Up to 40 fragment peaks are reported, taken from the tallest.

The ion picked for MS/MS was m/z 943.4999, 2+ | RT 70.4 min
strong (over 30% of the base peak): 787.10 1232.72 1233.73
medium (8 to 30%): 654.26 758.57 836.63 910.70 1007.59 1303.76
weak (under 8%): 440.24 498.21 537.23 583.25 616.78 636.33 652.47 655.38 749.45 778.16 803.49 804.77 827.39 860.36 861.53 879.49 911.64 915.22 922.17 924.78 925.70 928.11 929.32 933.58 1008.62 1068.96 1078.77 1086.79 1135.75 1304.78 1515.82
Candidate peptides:
  VDVGPDAPGAGFSEITLIK [very high]
Modified residues: none | Molecular formula: C85H136N20O28 | Calculated mass: 1884.9833 Da | Matched intensity: 82% | Order not fixed by the main ion series: V1-D2, P5-D6, G11-F12, S13-K19
Annotated peaks: a5 440.24, b6 583.25, y12++ 616.78, b7-H2O 636.33, y13++ 652.47, b7 654.26, b7 iso1 655.38, y15-H2O++ 749.45, y15++ 758.57, y16++ 787.10, y7 803.49, y17++ 836.63, b10-H2O 861.53, b10 879.49, y8-NH3 933.58, y9 1007.59, y9 iso1 1008.62, y10 1078.77, y11 1135.75, y12 1232.72, y12 iso1 1233.73, y13 1303.76, y13 iso1 1304.78, y15 1515.82

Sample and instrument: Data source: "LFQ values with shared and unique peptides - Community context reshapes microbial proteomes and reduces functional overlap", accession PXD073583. Conditions of this sample: medium: YCFA medium. The proteins had been digested by trypsin. Fragmentation used: CID. The fragment scans are low resolution (about ±0.5 m/z).